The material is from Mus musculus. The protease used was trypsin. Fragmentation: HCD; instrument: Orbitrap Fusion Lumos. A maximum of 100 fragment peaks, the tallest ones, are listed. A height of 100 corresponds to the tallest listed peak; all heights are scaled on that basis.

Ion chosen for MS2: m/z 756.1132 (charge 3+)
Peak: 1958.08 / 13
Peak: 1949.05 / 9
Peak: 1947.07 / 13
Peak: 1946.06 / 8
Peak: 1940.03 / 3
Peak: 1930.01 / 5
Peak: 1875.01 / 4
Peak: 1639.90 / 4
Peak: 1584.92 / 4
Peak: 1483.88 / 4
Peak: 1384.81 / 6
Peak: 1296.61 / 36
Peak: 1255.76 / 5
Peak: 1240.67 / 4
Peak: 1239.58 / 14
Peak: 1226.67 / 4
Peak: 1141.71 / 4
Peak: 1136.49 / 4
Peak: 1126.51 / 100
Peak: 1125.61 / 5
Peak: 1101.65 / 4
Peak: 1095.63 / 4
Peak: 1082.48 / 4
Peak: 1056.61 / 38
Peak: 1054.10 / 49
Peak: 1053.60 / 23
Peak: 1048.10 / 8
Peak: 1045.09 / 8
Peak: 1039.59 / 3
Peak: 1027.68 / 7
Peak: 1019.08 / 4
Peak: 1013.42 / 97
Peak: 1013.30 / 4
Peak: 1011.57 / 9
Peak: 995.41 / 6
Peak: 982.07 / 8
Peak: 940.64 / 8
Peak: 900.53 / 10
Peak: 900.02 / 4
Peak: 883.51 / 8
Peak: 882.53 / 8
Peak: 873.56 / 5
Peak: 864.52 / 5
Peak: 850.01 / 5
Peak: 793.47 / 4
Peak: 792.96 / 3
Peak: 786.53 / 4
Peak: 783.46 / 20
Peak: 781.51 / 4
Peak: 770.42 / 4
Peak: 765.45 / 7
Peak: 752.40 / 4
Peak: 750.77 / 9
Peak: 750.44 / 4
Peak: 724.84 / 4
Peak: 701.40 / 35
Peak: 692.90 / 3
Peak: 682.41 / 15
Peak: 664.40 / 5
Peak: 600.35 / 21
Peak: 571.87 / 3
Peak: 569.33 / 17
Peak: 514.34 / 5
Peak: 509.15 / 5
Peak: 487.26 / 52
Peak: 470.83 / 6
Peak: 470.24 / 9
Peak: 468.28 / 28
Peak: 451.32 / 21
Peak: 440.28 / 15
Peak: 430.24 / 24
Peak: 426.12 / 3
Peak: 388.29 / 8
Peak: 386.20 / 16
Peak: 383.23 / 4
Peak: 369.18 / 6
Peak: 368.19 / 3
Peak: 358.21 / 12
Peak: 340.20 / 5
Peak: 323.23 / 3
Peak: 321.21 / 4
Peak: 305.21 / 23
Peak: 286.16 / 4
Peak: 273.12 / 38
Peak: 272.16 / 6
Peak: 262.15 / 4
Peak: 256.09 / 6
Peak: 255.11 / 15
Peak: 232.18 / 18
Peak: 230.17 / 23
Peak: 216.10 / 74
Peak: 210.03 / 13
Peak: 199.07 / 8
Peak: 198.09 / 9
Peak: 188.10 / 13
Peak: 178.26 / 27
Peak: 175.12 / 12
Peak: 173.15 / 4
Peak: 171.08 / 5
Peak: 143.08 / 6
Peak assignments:
y1: 451.32
y3: 940.64
y3^2: 470.83
y4: 1027.68
y4^2: 514.34
y5: 1141.71
y6: 1255.76
y7: 1384.81
y7^2: 692.90
y8: 1483.88
y9: 1584.92
y9^2: 792.96
y11^2: 900.02
b1: 468.28
b2: 569.33
b3: 682.41
b4: 783.46
b5: 882.53
b6: 1011.57
b7: 1125.61
b3-H2O: 664.40
b4-H2O: 765.45
b5-H2O: 864.52
a1: 440.28
precursor-NH3^3: 750.44
cleaved tag: 305.21
precursor-NH3^3 iso1: 750.77
y9^2 iso1: 793.47
Likeliest peptide: (tmtpro)-YTLTVENNSGK(tmtpro)K(tmtpro) (confidence 0.99)
Molecular formula: C82[13C]21H171N19[15N]6O30
Calculated monoisotopic mass: 2265.3150 Da
Precursor mass error: +1.2 ppm
Backbone bonds with an ion: 10 of 11
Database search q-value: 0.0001
From protein: Titin (Ttn, A2ASS6)
Organism: Mus musculus
Measured neutral mass: 2265.318 Da